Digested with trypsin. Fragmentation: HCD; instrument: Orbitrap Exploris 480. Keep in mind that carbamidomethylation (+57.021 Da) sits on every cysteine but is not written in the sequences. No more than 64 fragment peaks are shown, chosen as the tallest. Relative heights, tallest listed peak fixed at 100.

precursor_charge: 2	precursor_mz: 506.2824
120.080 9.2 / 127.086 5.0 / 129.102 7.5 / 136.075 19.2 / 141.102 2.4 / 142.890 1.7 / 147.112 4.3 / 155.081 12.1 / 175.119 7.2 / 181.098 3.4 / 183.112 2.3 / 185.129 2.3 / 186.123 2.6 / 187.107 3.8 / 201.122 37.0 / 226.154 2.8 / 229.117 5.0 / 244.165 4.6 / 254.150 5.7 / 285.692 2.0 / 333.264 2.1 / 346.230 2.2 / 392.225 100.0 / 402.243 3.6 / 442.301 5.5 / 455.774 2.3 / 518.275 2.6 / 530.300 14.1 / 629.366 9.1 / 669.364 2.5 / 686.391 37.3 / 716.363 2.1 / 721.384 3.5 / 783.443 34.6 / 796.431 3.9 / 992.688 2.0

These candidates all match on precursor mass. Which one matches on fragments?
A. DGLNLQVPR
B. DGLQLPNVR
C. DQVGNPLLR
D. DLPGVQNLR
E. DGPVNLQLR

D, DLPGVQNLR. Matches among the b and y ions: 1 for A, 1 for B, 1 for C, 8 for D and 1 for E.

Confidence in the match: very high, 99%
Explained peaks:
int. PG-CO 127.086
int. PG 155.081
y(1) 175.119
a(2) 201.122
b(2) 229.117
int. PGV 254.150
y(7)++ 392.225
y(3) 402.243
y(4) 530.300
y(5) 629.366
y(6)-NH3 669.364
y(6) 686.391
y(7) 783.443